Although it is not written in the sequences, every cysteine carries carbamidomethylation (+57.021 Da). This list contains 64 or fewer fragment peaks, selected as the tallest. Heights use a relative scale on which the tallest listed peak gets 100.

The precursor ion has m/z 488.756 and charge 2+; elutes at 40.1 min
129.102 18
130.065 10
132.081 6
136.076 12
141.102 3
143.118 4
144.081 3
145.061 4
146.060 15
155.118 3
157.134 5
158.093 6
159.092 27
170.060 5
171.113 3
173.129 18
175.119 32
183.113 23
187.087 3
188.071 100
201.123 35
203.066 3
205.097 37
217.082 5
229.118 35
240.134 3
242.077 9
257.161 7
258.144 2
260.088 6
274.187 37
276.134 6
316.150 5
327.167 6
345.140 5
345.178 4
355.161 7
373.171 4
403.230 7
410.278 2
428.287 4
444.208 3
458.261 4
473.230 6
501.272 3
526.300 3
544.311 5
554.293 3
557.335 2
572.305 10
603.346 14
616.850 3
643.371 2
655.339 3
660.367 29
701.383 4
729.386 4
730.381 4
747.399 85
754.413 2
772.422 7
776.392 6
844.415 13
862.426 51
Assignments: {"imm W": 159.09, "a2": 173.13, "b2-18": 183.11, "y1-18": 187.09, "b2": 201.12, "y1": 205.10, "y2": 276.13, "int. VES": 316.15, "int. ESGA": 345.14, "int. VESG": 373.17, "b4-18": 410.28, "b4": 428.29, "b5": 557.34, "b7": 701.38, "b8-18": 754.41, "b8": 772.42, "y7": 776.39}
Likeliest peptide: SLKVESGAW
P(correct): 99%
Mods: none
Molecular formula: C44H69N11O14
Monoisotopic mass: 975.5025 Da
Backbone bonds with an ion: 5 of 8
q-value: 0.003
Source protein: Beta-crystallin A3 (CRYBA1, P05813)
Species: Homo sapiens
Precursor neutral mass: 975.497 Da

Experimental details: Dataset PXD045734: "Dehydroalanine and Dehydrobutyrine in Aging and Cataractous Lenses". Material from Homo sapiens was analysed. Conditions of this sample: material: lens fiber cells; extract: urea-insoluble fraction; lens region: outer nucleus. Protease used: trypsin. Instrument: Q Exactive (fragmentation by HCD).